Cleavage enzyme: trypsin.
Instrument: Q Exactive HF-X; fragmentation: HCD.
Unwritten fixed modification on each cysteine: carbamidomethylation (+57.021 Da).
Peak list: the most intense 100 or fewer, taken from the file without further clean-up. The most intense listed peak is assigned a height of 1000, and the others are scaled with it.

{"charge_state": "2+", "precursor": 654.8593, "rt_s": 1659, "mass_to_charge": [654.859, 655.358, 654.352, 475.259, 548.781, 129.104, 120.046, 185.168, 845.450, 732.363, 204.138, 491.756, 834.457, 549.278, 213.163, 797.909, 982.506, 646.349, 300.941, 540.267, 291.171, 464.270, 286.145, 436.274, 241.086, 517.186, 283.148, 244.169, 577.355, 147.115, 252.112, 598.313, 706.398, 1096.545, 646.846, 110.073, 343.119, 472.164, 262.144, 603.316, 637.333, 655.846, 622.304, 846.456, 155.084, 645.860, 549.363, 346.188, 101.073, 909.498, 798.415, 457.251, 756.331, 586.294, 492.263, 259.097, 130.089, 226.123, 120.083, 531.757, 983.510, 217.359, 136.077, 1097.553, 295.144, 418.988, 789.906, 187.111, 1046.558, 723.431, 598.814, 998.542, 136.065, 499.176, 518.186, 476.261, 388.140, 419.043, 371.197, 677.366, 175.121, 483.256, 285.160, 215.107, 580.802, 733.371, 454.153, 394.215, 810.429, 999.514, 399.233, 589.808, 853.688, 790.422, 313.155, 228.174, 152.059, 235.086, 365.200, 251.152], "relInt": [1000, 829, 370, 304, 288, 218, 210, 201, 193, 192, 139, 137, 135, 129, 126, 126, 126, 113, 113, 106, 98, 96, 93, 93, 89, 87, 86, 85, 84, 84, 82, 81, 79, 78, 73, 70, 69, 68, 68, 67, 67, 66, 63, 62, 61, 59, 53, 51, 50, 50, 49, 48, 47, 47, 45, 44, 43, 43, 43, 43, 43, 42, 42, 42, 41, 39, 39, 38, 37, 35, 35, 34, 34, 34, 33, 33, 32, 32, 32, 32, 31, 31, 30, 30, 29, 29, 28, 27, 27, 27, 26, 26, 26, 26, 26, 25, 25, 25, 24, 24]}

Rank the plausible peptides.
{"LVNHLEQPSSGK": 0.99}

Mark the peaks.
  147.115 y1
  204.138 y2
  291.171 y3
  475.259 y5
  603.316 y6
  732.363 y7
  845.450 y8
  982.506 y9
  491.756 y9++
  1096.545 y10
  548.781 y10++
  598.313 y11++
  213.163 b2
  464.270 b4
  577.355 b5
  706.398 b6
  834.457 b7
  129.104 y1-H2O
  130.089 y1-NH3
  187.111 y2-NH3
  586.294 y6-NH3
  540.267 y10-NH3++
  589.808 y11-NH3++
  457.251 b8-H2O++
  185.168 a2
  436.274 a4
  645.860 prec-H2O++
  646.349 prec-NH3++
  654.859 prec++
  226.123 int QP
  251.152 int HL
  252.112 int NH
  295.144 int QPS-H2O
  313.155 int QPS
  365.200 int NHL
  371.197 int LEQ
  101.073 imm(Q)
  110.073 imm(H)
  476.261 y5 M+1
  549.278 y10++ M+1
  598.814 y11++ M+1
  646.846 prec-NH3++ M+1
  655.358 prec++ M+1
  733.371 y7 M+1
  846.456 y8 M+1
  983.510 y9 M+1
  1097.553 y10 M+1

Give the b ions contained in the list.
b2, b4, b5, b6 and b7.